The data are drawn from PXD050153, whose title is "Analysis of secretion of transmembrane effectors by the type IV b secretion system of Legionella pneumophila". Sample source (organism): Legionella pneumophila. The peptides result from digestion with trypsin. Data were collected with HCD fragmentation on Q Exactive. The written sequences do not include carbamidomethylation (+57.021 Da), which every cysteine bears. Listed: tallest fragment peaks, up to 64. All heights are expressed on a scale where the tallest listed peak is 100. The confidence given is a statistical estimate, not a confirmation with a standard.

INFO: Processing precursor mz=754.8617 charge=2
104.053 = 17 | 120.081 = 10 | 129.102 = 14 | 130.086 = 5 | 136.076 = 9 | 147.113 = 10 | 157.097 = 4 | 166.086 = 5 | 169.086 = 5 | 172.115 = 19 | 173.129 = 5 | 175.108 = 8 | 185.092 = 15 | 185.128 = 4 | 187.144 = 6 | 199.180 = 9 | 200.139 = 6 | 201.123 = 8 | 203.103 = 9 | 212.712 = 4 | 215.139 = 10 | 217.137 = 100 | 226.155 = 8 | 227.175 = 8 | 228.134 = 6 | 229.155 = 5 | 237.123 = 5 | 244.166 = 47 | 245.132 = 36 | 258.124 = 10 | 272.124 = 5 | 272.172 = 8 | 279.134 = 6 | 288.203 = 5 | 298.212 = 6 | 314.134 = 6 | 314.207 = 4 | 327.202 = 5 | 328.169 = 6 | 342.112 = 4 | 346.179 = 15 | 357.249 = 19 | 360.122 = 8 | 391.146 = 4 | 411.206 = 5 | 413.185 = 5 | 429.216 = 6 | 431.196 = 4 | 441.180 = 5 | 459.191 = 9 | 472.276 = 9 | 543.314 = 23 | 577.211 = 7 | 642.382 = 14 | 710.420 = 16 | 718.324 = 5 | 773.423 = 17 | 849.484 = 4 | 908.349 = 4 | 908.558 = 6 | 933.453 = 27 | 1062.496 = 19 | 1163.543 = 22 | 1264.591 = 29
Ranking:
  MLTTECMVADLPK, 0.99
Calculated mass: 1507.7085 Da; Precursor mass error: +0.3 ppm; Backbone bonds with an ion: 11 of 12; Measured neutral mass: 1507.709 Da; Peptide ends: one end was not made by the enzyme; Order not fixed by the main ion series: M1-L2
Labelled peaks: 104.05 imm(M), 129.10 y1-H2O+, 130.09 y1-NH3+, 147.11 y1+, 175.11 internal-TT-CO, 185.09 internal-TT-H2O, 187.14 internal-LT-CO, 203.10 internal-TT, 215.14 internal-LT, 217.14 a2+, 226.16 y2-H2O+, 244.17 y2+, 245.13 b2+, 328.17 b3-H2O+, 346.18 b3+, 357.25 y3+, 391.15 internal-CMV, 429.22 b4-H2O+, 472.28 y4+, 543.31 y5+, 642.38 y6+, 773.42 y7+, 933.45 y8+, 1062.50 y9+, 1163.54 y10+, 1264.59 y11+